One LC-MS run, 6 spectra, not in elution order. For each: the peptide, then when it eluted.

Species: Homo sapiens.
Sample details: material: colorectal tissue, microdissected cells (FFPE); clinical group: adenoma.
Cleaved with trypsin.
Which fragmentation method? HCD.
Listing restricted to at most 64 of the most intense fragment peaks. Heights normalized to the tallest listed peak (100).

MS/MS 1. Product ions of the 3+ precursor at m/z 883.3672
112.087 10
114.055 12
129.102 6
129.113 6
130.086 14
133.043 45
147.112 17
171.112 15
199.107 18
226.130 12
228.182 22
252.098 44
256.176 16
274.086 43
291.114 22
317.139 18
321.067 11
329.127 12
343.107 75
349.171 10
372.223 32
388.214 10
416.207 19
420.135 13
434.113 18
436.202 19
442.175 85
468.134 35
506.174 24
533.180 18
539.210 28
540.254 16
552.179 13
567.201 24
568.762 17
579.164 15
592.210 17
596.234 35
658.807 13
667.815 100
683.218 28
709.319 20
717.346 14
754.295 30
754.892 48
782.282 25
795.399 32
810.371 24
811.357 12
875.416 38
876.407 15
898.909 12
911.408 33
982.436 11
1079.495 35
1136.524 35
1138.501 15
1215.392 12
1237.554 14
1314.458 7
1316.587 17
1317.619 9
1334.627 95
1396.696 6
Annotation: 147.112 [y1 +K], 349.171 [y3 +SD], 436.202 [y4 +S], 596.234 [y5 +C[+57.0215]], 709.319 [y6 +I], 810.371 [y7 +T], 911.408 [y8 +T], 982.436 [y9 +A], 1079.495 [y10 +P], 540.254 [y10^2+], 1136.524 [y11 +G], 568.762 [y11^2+], 1237.554 [y12 +T], 1334.627 [y13 +P], 667.815 [y13^2+], 717.346 [y14^2+ +V], 1215.392 [b10], 1314.458 [b11 +V], 129.102 [y1-18], 130.086 [y1-17], 1317.619 [y13-17], 658.807 [y13-18^2+], 112.087 [immonium R-17], 129.113 [immonium R], 133.043 [immonium C(cam)]
Call: MDC[+57.0215]C[+57.0215]ASRSC[+57.0215]SVPTGPATTIC[+57.0215]SSDK
Probability correct: 99%
Retention time: 116.9 min

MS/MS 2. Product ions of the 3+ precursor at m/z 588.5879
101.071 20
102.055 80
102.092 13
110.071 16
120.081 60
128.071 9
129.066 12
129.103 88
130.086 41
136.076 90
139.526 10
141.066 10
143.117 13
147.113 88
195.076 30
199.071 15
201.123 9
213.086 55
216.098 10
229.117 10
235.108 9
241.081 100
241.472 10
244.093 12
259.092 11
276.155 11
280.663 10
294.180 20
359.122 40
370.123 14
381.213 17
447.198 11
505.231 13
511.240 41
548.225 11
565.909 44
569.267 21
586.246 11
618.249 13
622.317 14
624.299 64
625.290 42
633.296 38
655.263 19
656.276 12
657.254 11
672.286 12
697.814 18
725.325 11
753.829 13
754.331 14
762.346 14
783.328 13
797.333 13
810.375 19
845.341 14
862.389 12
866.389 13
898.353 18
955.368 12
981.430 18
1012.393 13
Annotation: 147.113 [y1 +K], 294.180 [y2 +F], 381.213 [y3 +S], 624.299 [y5 +NE], 866.389 [y8 +GGQ], 981.430 [y9 +D], 633.296 [y11^2+ +RQ], 697.814 [y12^2+ +E], 762.346 [y13^2+ +E], 241.081 [b2 +[-17.0265]-QE], 370.123 [b3 +E], 655.263 [b5 +ER], 783.328 [b6 +Q], 898.353 [b7 +D], 955.368 [b8 +G], 1012.393 [b9 +G], 129.103 [y1-18], 130.086 [y1-17], 753.829 [y13-17^2+], 213.086 [a2], 216.098 [QD-28 internal], 235.108 [SF internal], 244.093 [QD internal], 259.092 [EE internal], 101.071 [immonium Q], 102.055 [immonium E], 120.081 [immonium F], 754.331 [y13-17^2+ isotope]
Call: [-17.0265]-QEEERQDGGQNESFK
Probability correct: 99%
Retention time: 46.1 min

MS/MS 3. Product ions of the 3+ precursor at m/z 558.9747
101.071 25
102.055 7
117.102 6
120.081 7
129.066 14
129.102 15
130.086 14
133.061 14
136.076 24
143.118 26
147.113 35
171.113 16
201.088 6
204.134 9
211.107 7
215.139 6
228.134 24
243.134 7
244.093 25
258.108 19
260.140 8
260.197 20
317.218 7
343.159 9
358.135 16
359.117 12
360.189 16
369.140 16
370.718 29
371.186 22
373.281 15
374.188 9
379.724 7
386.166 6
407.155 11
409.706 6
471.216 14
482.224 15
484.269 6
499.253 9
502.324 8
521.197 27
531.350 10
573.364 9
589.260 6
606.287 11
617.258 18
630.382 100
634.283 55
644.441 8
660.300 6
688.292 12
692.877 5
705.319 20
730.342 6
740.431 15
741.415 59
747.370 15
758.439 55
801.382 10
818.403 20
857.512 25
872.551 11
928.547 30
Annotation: 147.113 [y1 +K], 260.197 [y2 +I], 373.281 [y3 +L], 502.324 [y4 +E], 573.364 [y5 +A], 630.382 [y6 +G], 758.439 [y7 +Q], 379.724 [y7^2+], 857.512 [y8 +V], 928.547 [y9 +A], 228.134 [b2 +IN], 343.159 [b3 +D], 471.216 [b4 +Q], 634.283 [b5 +Y], 747.370 [b6 +I], 818.403 [b7 +A], 129.102 [y1-18], 130.086 [y1-17], 740.431 [y7-18], 741.415 [y7-17], 370.718 [y7-18^2+], 211.107 [b2-17], 617.258 [b5-17], 730.342 [b6-17], 801.382 [b7-17], 606.287 [a5], 129.066 [GA internal], 143.118 [AV-28 internal], 171.113 [AV internal], 201.088 [AE internal], 215.139 [EL-28 internal], 243.134 [EL internal], 244.093 [DQ internal], 258.108 [GAE internal], 358.135 [NDQ internal], 386.166 [QGAE internal], 407.155 [DQY internal], 521.197 [NDQY internal], 101.071 [immonium Q], 102.055 [immonium E], 136.076 [immonium Y]
Call: INDQYIAVQGAELIK
Probability correct: 99%
Retention time: 146.3 min

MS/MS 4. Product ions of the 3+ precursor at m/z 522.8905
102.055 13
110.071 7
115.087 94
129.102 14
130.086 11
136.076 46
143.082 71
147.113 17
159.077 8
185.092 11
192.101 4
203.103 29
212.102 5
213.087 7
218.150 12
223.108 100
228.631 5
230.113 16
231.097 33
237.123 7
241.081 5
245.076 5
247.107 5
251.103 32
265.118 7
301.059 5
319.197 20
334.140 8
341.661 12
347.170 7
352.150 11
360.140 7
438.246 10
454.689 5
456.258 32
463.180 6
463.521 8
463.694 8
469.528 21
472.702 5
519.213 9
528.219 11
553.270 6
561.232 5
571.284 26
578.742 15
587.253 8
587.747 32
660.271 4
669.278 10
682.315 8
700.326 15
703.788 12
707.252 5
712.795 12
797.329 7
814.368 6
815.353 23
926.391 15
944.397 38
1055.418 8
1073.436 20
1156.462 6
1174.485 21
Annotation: 147.113 [y1 +K], 218.150 [y2 +A], 319.197 [y3 +T], 456.258 [y4 +H], 228.631 [y4^2+], 571.284 [y5 +N[+0.9840]], 700.326 [y6 +E], 815.353 [y7 +D], 944.397 [y8 +E], 472.702 [y8^2+], 1073.436 [y9 +E], 1174.485 [y10 +T], 587.747 [y10^2+], 669.278 [y11^2+ +Y], 712.795 [y12^2+ +S], 143.082 [b2 +AA], 230.113 [b3 +S], 129.102 [y1-18], 130.086 [y1-17], 438.246 [y4-18], 553.270 [y5-18], 682.315 [y6-18], 341.661 [y6-18^2+], 926.391 [y8-18], 463.694 [y8-18^2+], 1055.418 [y9-18], 528.219 [y9-18^2+], 578.742 [y10-18^2+], 660.271 [y11-18^2+], 703.788 [y12-18^2+], 212.102 [b3-18], 115.087 [a2], 159.077 [AS internal], 203.103 [TE-28 internal], 213.087 [TE-18 internal], 223.108 [SY-28 internal], 231.097 [TE internal], 237.123 [YT-28 internal], 245.076 [ED internal], 247.107 [YT-18 internal], 251.103 [SY internal], 265.118 [YT internal], 334.140 [SYT-18 internal], 352.150 [SYT internal], 360.140 [TEE internal], 102.055 [immonium E], 110.071 [immonium H], 136.076 [immonium Y]
Call: AASYTEEDEN[+0.9840]HTAK
Probability correct: 99%
Retention time: 28.0 min

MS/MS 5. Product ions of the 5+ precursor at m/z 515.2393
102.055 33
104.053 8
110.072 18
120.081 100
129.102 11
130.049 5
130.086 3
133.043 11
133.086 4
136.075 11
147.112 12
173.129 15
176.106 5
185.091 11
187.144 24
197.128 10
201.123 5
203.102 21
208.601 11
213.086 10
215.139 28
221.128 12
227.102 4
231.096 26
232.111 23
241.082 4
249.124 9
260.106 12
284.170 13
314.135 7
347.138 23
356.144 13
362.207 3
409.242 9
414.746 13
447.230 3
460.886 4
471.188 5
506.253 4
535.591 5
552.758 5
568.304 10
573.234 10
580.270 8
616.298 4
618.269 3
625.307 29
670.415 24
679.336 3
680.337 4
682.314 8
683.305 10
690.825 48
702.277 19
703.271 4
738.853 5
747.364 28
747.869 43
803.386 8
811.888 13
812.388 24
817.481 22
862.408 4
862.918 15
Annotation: 147.112 [y1 +K], 284.170 [y2 +H], 447.230 [y3 +Y], 625.307 [y9^2+], 690.825 [y10^2+ +M], 460.886 [y10^3+], 747.364 [y11^2+ +I], 811.888 [y12^2+ +E], 862.408 [y13^2+ +T], 260.106 [b2 +C[+57.0215]V], 347.138 [b3 +S], 573.234 [b5 +PE], 702.277 [b6 +E], 129.102 [y1-18], 130.086 [y1-17], 616.298 [y9-18^2+], 682.314 [y10-17^2+], 738.853 [y11-17^2+], 133.043 [a1], 232.111 [a2], 185.091 [SP internal], 203.102 [TE-28 internal], 213.086 [TE-18 internal], 221.128 [FT-28 internal], 227.102 [PE internal], 231.096 [TE internal], 249.124 [FT internal], 314.135 [SPE internal], 356.144 [PEE internal], 102.055 [immonium E], 104.053 [immonium M], 110.072 [immonium H], 120.081 [immonium F], 136.075 [immonium Y], 747.869 [y11^2+ isotope], 812.388 [y12^2+ isotope]
Call: C[+57.0215]VSPEEFTEIMNQREQFYHK
Probability correct: 99%
Retention time: 153.1 min

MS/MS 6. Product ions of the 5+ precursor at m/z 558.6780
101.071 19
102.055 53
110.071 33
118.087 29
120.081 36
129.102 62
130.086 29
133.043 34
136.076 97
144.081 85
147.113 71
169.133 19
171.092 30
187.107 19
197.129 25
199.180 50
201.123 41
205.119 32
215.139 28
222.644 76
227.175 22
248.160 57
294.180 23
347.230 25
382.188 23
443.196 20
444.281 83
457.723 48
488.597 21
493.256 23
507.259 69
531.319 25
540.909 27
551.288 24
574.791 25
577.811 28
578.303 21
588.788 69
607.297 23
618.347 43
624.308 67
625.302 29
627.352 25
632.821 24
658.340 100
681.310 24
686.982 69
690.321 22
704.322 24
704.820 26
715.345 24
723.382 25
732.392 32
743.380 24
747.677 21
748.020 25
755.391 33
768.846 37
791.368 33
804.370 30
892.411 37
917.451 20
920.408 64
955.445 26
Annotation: 147.113 [y1 +K], 248.160 [y2 +T], 347.230 [y3 +V], 444.281 [y4 +P], 222.644 [y4^2+], 531.319 [y5 +S], 618.347 [y6 +S], 577.811 [y11^2+], 627.352 [y12^2+ +V], 457.723 [b7^2+], 507.259 [b8^2+ +V], 588.788 [b9^2+ +Y], 624.308 [b10^2+ +A], 704.322 [b11^2+ +C[+57.0215]], 768.846 [b12^2+ +E], 686.982 [b17^3+], 129.102 [y1-18], 130.086 [y1-17], 169.133 [PV-28 internal], 197.129 [PV internal], 201.123 [VT internal], 101.071 [immonium Q], 102.055 [immonium E], 110.071 [immonium H], 133.043 [immonium C(cam)], 136.076 [immonium Y], 704.820 [b11^2+ isotope]
Call: [+42.0106]-ADYEKHKVYAC[+57.0215]EVTHQGLSSPVTK
Probability correct: 99%
Retention time: 92.7 min